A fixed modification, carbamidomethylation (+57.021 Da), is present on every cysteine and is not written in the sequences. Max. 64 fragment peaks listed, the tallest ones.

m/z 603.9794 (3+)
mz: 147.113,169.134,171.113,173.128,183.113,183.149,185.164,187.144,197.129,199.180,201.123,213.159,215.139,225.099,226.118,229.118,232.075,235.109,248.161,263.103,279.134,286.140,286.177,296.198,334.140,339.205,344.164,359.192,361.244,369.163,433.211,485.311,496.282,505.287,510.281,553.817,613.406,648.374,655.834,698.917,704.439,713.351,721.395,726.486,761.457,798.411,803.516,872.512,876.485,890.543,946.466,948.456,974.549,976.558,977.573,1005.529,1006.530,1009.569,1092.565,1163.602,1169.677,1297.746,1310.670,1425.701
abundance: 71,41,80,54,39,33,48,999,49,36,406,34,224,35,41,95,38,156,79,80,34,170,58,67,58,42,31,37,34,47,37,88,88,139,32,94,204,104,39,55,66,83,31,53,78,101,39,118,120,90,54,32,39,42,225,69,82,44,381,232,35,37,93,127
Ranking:
#1 TIAVDFASEDIYD[-18.0106]KIK (0.85)
Chemical formula: C83H128N18O27 | Intensity explained: 65% | Cleavages seen: 12 of 15 | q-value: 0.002 | Species: Homo sapiens | Observed mass: 1808.916 Da | Residues whose order the peaks leave open: T1-I2, D13-I15
Peak annotations: y1 = 147.11, int AV = 171.11, a2 = 187.14, b2-H2O = 197.13, int DI-CO = 201.12, b2 = 215.14, int D[-18.0106]K = 226.12, int DI = 229.12, int DF-CO = 235.11, int DF = 263.10, int AVD = 286.14, b3 = 286.18, int DFA = 334.14, int D[-18.0106]KI = 339.21, int AVDF = 433.21, y4 = 485.31, y5 = 648.37, y11++ = 655.83, y12++ = 713.35, y6 = 761.46, y14++ = 798.41, y7 = 876.49, y8 = 1005.53, y8 isotope = 1006.53, y9 = 1092.57, y10 = 1163.60, y11 = 1310.67, y12 = 1425.70

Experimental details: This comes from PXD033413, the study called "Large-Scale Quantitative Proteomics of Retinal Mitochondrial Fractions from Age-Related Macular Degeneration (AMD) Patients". The sample was obtained from Homo sapiens. Recorded for this sample: material: retinal pigment epithelium, organelle-enriched fraction; clinical group: no AMD (Minnesota Grading System stage 1). Enzyme: trypsin. Analysis was carried out on Orbitrap Fusion Lumos.